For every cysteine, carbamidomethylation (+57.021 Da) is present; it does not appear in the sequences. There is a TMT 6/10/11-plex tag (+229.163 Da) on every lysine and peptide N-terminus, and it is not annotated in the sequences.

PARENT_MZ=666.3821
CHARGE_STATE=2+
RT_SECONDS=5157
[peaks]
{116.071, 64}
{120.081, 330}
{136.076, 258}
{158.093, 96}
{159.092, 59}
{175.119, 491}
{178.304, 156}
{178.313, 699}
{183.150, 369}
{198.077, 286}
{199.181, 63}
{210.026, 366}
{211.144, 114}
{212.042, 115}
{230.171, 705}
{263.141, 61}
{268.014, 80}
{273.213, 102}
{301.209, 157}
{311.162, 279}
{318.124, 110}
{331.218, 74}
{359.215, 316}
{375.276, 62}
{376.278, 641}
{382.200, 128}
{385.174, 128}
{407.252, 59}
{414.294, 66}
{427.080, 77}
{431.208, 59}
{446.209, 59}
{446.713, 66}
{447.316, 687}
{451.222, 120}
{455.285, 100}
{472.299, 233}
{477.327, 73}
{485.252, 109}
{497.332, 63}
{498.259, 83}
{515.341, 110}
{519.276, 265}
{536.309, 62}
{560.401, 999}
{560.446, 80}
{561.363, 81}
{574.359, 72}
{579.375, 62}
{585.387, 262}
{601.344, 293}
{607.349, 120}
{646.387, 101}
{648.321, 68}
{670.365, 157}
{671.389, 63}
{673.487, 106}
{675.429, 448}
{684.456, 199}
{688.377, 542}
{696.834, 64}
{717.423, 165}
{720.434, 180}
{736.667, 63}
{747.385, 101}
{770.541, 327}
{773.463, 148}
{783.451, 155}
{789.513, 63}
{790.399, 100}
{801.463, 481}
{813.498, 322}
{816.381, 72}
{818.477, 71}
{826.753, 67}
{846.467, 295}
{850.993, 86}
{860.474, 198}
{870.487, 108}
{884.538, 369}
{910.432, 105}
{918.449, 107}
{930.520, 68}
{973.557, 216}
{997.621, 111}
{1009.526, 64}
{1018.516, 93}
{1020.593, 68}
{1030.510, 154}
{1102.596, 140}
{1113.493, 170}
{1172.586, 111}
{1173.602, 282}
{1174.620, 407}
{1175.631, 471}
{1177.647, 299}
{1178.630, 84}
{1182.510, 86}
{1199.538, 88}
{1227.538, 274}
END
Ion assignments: 175.119 (y1 +R), 519.276 (y4 +ALC), 648.321 (y5 +E), 747.385 (y6 +V), 860.474 (y7 +L), 973.557 (y8 +L), 359.215 (b1 +E), 472.299 (b2 +L), 585.387 (b3 +L), 684.456 (b4 +V), 813.498 (b5 +E), 884.538 (b6 +A), 997.621 (b7 +L), 158.093 (y1-NH3), 318.124 (y2-NH3), 431.208 (y3-NH3), 331.218 (a1), 230.171 (tag ion)
ID: ELLVEALCR
Confidence in the match: 99%
PTMs: only the fixed ones
Chemical formula: C55[13C]4H103N14[15N]O17S
Monoisotopic mass: 1330.7482 Da
Share of listed intensity explained: 22%
Bond coverage: 8 of 8
Residues the ladder does not order: none

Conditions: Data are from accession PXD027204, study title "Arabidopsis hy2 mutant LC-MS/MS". Biological source: Arabidopsis thaliana. Recorded for this sample: strain: Col-4; material: seedlings; genotype: wild type; medium: half-strength Murashige and Skoog, 1% sucrose, agar; fraction: 5. The proteins had been digested by trypsin. Fragmentation: HCD; instrument: Orbitrap Fusion Lumos.